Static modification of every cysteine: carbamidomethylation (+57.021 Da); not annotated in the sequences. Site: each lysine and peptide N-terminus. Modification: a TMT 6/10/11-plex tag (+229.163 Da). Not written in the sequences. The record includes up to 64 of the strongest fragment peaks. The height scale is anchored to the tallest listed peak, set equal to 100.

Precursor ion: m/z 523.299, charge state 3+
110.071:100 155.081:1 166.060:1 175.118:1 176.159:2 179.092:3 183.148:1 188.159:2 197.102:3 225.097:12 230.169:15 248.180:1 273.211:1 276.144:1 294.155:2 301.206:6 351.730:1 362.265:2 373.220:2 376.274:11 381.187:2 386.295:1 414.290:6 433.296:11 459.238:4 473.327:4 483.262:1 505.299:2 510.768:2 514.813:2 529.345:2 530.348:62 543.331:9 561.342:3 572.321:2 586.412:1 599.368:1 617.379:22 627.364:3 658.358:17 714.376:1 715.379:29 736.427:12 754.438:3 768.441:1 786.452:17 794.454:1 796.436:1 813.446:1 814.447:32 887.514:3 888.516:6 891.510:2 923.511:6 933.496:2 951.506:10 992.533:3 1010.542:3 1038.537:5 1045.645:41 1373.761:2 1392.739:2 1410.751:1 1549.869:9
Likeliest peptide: AIEN(+0.98)GVHSPGK
Confidence: 99%
Chemical formula: C63[13C]8H116N16[15N]2O21
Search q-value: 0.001
Stretches of unproven order: none
Ions assigned:
110.071  Imm-H
155.081  int(PG)
197.102  int(HS-CO)
225.097  int(HS)
230.169  tag ion
273.211  a1
294.155  int(GVH)
301.206  b1
376.274  y1
381.187  int(GVHS)
386.295  a2
414.290  b2
433.296  y2
510.768  b8-H2O++
530.348  y3
543.331  b3
599.368  y4-H2O
617.379  y4
658.358  b4
715.379  b5
736.427  y5-H2O
754.438  y5
786.452  a6
796.436  b6-H2O
814.447  b6
923.511  a7
933.496  b7-H2O
951.506  b7
1010.542  a8
1038.537  b8

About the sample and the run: Sample origin: Nematostella vectensis. The sample: material: decellularized mesoglea (extracellular matrix). Protein cleavage by trypsin. Mass spectrometer: Q Exactive.